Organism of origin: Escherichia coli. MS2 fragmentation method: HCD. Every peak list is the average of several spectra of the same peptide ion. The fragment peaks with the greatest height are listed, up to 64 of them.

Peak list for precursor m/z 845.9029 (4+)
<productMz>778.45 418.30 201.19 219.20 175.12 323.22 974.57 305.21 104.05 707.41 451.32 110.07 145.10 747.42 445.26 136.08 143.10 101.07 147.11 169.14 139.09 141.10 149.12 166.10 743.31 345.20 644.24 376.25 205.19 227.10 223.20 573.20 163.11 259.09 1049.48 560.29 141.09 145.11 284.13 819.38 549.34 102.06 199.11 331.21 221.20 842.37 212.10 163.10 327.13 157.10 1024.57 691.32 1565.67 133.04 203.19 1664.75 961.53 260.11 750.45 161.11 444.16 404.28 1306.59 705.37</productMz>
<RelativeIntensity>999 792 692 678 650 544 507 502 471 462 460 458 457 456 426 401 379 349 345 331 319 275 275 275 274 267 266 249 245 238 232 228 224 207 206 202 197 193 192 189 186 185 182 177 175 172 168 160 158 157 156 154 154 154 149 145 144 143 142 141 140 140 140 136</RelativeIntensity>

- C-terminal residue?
  That is arginine (R).

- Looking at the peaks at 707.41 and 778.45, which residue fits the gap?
  Gap of 71.04 observed, consistent with residue mass 71.04 for alanine (A).

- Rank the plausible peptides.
  1. [iTRAQ8plex]-IMTGAPVPEGC[Carbamidomethyl]EAVVMQEQTEQMDNGVR | 0.99

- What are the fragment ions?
  b5 778.45; b1 418.30; y1 175.12; b7 974.57; whole tag 305.21; imm(M) 104.05; b4 707.41; y4 445.26; imm(Q) 101.07; PEGC[Carbamidomethyl]EA internal 644.24; PEGC[Carbamidomethyl]E internal 573.20; y9 1049.48; y5 560.29; PEG internal 284.13; y7 819.38; b2 549.34; imm(E) 102.06; y3 331.21; y6 691.32; y13 1565.67; imm(C(cam)) 133.04; y14 1664.75; a5 750.45; PEGC[Carbamidomethyl] internal 444.16; y11 1306.59

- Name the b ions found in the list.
  b1, b2, b4, b5 and b7.